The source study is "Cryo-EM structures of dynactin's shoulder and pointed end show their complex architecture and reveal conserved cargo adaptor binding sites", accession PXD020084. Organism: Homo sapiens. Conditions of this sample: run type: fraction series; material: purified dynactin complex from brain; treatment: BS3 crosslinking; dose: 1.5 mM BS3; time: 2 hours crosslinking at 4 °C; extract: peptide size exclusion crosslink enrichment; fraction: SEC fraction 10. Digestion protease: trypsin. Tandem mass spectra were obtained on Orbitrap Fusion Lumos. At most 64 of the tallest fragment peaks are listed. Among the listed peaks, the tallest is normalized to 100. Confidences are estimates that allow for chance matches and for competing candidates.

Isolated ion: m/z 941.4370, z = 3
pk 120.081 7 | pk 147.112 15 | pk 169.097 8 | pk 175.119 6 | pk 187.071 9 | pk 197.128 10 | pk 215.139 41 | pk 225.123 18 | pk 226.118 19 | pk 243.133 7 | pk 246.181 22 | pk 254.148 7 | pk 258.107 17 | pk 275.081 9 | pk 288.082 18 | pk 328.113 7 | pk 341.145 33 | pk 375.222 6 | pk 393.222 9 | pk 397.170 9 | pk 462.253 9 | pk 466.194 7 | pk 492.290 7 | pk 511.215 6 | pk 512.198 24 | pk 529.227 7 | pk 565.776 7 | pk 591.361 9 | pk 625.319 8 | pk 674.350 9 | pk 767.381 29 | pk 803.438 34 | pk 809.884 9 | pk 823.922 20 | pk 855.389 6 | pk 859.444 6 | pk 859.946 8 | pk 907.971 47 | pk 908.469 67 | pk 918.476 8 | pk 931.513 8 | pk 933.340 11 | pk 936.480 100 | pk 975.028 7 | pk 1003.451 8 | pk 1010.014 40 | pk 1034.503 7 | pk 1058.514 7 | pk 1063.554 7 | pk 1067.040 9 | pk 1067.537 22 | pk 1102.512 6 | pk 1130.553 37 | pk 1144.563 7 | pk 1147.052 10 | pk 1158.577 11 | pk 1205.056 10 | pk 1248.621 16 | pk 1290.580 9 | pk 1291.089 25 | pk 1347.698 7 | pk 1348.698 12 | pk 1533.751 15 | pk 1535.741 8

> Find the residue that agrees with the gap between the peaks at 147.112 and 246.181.
Gap of 99.069 observed, consistent with residue mass 99.068 for valine (V).

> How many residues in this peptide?
Peptide length = 26 residues.

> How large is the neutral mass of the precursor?
2821.289 Da = 3 × (m/z − 1.00728).

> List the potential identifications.
ELGDDC(cam)NFGPALGEVGEAMRELSEVK (99%)

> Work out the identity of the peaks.
147.11 → y1
246.18 → y2
375.22 → y3
462.25 → y4
1248.62 → y11
1347.70 → y12
674.35 → y12²⁺
1533.75 → y14
767.38 → y14²⁺
823.92 → y15²⁺
859.44 → y16²⁺
907.97 → y17²⁺
936.48 → y18²⁺
1010.01 → y19²⁺
1067.04 → y20²⁺
1147.05 → y21²⁺
1290.58 → y24²⁺
243.13 → b2
1058.51 → y20-NH3²⁺
225.12 → b2-H2O
397.17 → b4-H2O
512.20 → b5-H2O
933.34 → b8-H2O
215.14 → a2
169.10 → internal PA
187.07 → internal GE
226.12 → internal GPA
258.11 → internal GEA
275.08 → internal C(cam)N
288.08 → internal GDD
120.08 → immonium F
859.95 → y16²⁺ isotope
908.47 → y17²⁺ isotope
1067.54 → y20²⁺ isotope
1291.09 → y24²⁺ isotope
1348.70 → y12 isotope

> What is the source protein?
Endophilin-A1 (SH3GL2, Q99962), residues 103 to 128.

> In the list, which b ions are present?
b2.

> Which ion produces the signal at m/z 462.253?
The signal at m/z 462.253 is annotated y4: the last 4 residues (SEVK), charge 1+.

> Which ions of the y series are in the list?
y1, y2, y3, y4, y11, y12, y14, y15, y16, y17, y18, y19, y20, y21 and y24.